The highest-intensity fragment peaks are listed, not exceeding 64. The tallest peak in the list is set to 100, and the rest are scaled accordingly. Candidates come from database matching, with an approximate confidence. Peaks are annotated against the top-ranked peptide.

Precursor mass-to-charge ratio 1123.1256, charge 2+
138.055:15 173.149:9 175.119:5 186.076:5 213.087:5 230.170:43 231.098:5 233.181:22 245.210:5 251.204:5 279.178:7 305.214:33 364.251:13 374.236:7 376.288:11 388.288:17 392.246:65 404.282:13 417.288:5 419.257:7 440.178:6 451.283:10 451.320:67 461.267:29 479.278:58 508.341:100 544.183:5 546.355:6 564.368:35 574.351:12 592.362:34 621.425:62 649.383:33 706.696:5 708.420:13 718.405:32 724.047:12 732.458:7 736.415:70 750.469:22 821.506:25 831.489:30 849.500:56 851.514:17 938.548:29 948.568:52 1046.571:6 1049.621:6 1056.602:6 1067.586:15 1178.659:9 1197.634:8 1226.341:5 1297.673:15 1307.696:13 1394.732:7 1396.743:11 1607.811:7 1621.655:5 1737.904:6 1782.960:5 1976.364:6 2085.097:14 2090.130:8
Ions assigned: internal TE-H2O (213.09), internal TE (231.10), intact tag (305.21), a1 (364.25), b1 (392.25), a2 (451.28), y1 (451.32), b2-H2O (461.27), b2 (479.28), y2 (508.34), a3 (564.37), b3-H2O (574.35), b3 (592.36), y3 (621.43), b4 (649.38), a5 (708.42), b5-H2O (718.41), y4-H2O (732.46), b5 (736.42), y4 (750.47), a6 (821.51), b6-H2O (831.49), b6 (849.50), y5 (851.51), y6 (938.55), b7 (948.57), b8 (1049.62), y7 (1067.59), b9 (1178.66), y9 (1297.67), b10 (1307.70), b11 (1394.73), y10 (1396.74), b14 (1737.90)
Best hit: [+304.2071]-SSIGSLVTEESTELGK[+304.2071]
Estimated confidence: 99%
Runners-up: nothing close
PTMs: a TMTpro tag on the N-terminus and a TMTpro tag on K16
Protein match: A-kinase anchor protein SPHKAP (Sphkap, P0C6C0)
Organism: Rattus norvegicus
Neutral mass: 2244.237 Da
Order not shown by the fragments: none

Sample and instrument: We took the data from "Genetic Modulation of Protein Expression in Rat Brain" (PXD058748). Source species: Rattus norvegicus. The sample: material: whole brain. The protease used was trypsin. Tandem mass spectra were obtained on Orbitrap Fusion by means of HCD fragmentation.